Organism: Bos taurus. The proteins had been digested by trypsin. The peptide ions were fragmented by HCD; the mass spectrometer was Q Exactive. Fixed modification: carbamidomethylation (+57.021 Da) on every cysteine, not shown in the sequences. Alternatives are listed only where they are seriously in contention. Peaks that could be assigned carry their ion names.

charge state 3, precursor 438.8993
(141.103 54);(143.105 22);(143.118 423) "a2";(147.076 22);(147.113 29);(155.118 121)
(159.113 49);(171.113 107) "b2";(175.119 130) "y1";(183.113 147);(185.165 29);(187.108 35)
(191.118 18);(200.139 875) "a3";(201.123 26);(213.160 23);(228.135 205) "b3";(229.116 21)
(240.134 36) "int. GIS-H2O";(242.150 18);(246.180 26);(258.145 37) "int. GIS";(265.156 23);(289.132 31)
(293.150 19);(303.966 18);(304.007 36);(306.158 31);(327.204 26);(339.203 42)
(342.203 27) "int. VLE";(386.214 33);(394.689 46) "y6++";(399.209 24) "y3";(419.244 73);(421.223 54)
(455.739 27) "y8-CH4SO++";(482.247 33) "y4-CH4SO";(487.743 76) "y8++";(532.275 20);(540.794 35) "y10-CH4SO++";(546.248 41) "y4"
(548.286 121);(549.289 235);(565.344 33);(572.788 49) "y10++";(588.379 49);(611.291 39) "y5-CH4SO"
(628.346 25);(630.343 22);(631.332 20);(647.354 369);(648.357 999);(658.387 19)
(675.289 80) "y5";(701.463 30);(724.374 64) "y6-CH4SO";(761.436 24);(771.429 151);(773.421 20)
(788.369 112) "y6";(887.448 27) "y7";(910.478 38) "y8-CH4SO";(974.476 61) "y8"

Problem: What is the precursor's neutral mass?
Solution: (m/z − 1.00728) × 3 = 1313.676 Da.

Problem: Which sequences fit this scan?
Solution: GIGISVLEM[Oxidation]SHR (secure)
Another precursor seems to contribute: NIVELMR (2+, m/z 437.74): y2 306.158, b3 327.204, y3 419.244, y4 548.286, y5 647.354